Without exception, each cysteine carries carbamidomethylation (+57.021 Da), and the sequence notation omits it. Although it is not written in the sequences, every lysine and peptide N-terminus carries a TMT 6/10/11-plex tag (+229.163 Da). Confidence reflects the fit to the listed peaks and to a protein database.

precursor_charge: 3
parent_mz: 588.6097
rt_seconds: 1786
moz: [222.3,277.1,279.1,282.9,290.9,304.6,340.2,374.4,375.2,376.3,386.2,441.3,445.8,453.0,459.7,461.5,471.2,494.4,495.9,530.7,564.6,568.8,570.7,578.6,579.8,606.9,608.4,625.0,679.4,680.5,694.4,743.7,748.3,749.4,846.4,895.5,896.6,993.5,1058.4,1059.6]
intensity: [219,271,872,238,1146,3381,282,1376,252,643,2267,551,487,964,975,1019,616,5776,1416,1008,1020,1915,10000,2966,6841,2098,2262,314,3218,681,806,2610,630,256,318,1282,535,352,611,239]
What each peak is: 279.1 y2, 679.4 y5, 340.2 y5²⁺, 846.4 y6, 993.5 y7, 578.6 y8²⁺, 374.4 b2, 471.2 b3, 608.4 b4, 304.6 b4²⁺, 386.2 b5²⁺, 459.7 b6²⁺, 743.7 b10²⁺, 748.3 y6-H3PO4, 895.5 y7-H3PO4, 1058.4 y8-H3PO4, 494.4 b7-H3PO4²⁺, 694.4 b10-H3PO4²⁺, 495.9 b11-H3PO4³⁺ or b10³⁺, 375.2 b2 isotope, 680.5 y5 isotope, 749.4 y6-H3PO4 isotope, 896.6 y7-H3PO4 isotope
First choice: GSPHYFS[+79.9663]PFRPY - near certain
Modified residues: phosphorylation on S7
Elemental formula: C79[13C]4H112N18[15N]O22P
Precursor mass error: +0.1 ppm
Intensity explained: 54%
Cleavages seen: 7 of 11
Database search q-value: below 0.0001
Protein match: Serine/arginine-rich splicing factor 9 (SRSF9, Q13242)
Residues: 210-221
Observed mass: 1762.807 Da
Order not shown by the fragments: G1-S2, P8-R10, P11-Y12

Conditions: Species sampled: Homo sapiens. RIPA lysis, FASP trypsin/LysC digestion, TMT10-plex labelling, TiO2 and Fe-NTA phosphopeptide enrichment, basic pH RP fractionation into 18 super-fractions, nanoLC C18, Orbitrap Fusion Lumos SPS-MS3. Experimental condition: strain: ALL-5 primary acute lymphoblastic leukemia cells; material: cells (G1 phase, elutriated); health: acute lymphoblastic leukemia; medium: Iscove's Modified Dulbecco's Medium with supplements; extract: phosphopeptide enriched (TiO2 and Fe-NTA). Protein cleavage by trypsin. Mass spectrometer: Orbitrap Fusion Lumos. Fragment m/z values are accurate only to about 0.5.